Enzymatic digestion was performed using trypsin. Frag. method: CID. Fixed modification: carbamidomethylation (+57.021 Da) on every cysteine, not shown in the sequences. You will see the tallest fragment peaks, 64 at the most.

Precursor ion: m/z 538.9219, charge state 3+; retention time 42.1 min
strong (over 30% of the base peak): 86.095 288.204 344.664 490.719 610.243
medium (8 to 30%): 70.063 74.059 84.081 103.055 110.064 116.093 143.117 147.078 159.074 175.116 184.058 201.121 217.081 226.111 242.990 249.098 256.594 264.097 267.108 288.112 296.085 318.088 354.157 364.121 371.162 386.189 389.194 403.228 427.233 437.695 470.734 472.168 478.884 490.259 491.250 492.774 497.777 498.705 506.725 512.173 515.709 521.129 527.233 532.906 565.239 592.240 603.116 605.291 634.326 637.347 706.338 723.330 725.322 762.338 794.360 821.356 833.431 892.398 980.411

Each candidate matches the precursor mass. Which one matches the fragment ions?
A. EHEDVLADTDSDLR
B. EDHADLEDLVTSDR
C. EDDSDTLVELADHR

A

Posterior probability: 0.90
Ions assigned: 175.12 -> y1, 288.20 -> y2, 403.23 -> y3, 490.26 -> y4, 605.29 -> y5, 706.34 -> y6, 821.36 -> y7, 892.40 -> y8, 267.11 -> b2, 610.24 -> b5, 723.33 -> b6, 794.36 -> b7, 344.66 -> y6-H2O++, 437.70 -> y8-H2O++, 249.10 -> b2-H2O, 592.24 -> b5-H2O, 532.91 -> prec-H2O+++, 217.08 -> internal-DT, 74.06 -> Imm-T, 86.10 -> Imm-L/I